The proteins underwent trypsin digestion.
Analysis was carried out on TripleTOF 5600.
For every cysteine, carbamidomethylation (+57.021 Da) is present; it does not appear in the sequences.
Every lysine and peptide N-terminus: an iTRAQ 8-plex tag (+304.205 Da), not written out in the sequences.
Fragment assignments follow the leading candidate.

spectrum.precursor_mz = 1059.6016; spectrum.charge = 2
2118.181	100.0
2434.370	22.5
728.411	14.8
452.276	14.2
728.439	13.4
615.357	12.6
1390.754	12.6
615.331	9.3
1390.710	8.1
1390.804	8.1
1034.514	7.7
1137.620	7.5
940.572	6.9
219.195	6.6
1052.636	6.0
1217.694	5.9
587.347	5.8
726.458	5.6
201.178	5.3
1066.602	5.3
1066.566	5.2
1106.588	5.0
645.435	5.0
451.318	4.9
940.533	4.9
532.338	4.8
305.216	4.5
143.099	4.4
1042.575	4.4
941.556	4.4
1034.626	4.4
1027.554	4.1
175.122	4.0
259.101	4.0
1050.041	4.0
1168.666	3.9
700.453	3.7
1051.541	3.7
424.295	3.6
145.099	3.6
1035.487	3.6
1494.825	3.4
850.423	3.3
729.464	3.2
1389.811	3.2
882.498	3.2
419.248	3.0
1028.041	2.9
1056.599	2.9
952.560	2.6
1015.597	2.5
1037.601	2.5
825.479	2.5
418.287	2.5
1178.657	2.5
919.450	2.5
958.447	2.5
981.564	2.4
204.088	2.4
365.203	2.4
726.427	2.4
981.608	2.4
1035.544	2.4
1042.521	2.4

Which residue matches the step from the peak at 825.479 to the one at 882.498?
The gap is 57.019, which matches glycine (G), residue mass 57.021.

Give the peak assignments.
a1 424.30 | y1 451.32 | b1 452.28 | a2 587.35 | y3 726.46 | b3 728.44 | b4 825.48 | b5 882.50 | b6 981.56 | y6 1066.57 | y7 1137.62 | y10 1390.75 | parent 2118.18

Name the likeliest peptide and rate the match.
1) FYLPGVAPQDFQK (confident)

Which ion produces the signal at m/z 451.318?
The peak at m/z 451.318 belongs to y1, i.e. the last residue (K), charge 1+.